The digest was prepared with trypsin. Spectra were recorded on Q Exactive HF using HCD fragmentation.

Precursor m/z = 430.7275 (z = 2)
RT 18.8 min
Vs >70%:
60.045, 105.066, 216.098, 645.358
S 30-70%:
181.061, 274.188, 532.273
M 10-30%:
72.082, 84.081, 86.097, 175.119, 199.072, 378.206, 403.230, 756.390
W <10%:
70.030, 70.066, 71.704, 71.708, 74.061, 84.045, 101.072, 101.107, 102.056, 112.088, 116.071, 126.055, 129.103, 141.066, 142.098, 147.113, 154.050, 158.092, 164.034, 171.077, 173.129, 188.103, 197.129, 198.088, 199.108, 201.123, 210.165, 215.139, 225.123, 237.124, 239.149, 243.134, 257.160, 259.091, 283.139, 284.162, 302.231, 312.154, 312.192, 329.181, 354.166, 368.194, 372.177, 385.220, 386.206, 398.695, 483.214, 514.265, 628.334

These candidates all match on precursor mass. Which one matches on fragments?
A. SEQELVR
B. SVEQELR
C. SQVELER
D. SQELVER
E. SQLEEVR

SQLEEVR, labeled E. The number of matched b and y ions is 2 for A, 1 for B, 3 for C, 4 for D and 7 for E.

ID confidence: 0.99
Peak assignments:
y1	175.119
y2	274.188
y3	403.230
y4	532.273
y5	645.358
b2	216.098
b3	329.181
y1-NH3	158.092
y2-NH3	257.160
y3-H2O	385.220
y3-NH3	386.206
y4-H2O	514.265
y5-NH3	628.334
y6-NH3	756.390
y6-H2O(2+)	378.206
b2-H2O	198.088
b2-NH3	199.072
b3-NH3	312.154
a1	60.045
a2	188.103
internal-LE-CO	215.139
internal-LE-H2O	225.123
internal-LE	243.134
internal-EE	259.091
internal-LEE-H2O	354.166
internal-LEE	372.177
Imm-V	72.082
Imm-E-H2O	84.045
Imm-L/I	86.097
Imm-Q	101.072
Imm-E	102.056
Imm-R-NH3	112.088